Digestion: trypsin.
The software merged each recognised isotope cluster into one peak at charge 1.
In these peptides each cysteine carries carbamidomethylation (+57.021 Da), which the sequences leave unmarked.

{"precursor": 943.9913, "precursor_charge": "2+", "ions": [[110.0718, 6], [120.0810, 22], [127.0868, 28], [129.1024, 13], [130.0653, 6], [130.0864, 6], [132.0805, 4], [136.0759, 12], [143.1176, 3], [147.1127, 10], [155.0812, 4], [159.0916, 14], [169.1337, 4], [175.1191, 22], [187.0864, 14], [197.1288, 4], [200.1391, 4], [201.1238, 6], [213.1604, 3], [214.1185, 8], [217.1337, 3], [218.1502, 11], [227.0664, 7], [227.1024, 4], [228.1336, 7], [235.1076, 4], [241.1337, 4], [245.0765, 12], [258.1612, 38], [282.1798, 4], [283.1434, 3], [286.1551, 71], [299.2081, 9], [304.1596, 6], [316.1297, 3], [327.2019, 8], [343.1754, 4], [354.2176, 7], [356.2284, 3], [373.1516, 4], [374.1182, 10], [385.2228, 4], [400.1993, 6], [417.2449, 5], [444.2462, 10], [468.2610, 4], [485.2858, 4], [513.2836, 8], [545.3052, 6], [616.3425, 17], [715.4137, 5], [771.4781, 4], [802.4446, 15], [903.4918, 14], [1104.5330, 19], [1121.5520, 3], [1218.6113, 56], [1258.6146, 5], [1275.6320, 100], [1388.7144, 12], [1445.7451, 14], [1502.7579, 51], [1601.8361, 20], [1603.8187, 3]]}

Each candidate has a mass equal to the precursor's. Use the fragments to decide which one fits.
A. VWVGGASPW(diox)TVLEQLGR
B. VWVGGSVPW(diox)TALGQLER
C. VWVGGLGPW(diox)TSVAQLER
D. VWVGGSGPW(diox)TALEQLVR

Choice C (VWVGGLGPW(diox)TSVAQLER).

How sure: fairly high
Peak labels:
127.0868  internal GP-CO
155.0812  internal GP
159.0916  immonium W
175.1191  y1
214.1185  internal VGG
228.1336  internal GGL
258.1612  a2
286.1551  b2
304.1596  y2
316.1297  internal PW(diox)
327.2019  internal VGGL
343.1754  internal WVG
373.1516  internal GPW(diox)
385.2228  b3
400.1993  internal WVGG
417.2449  y3
545.3052  y4
616.3425  y5
715.4137  y6
802.4446  y7
903.4918  y8
1104.5330  y9-NH3
1121.5520  y9
1218.6113  y10
1258.6146  y11-NH3
1275.6320  y11
1388.7144  y12
1445.7451  y13
1502.7579  y14
1601.8361  y15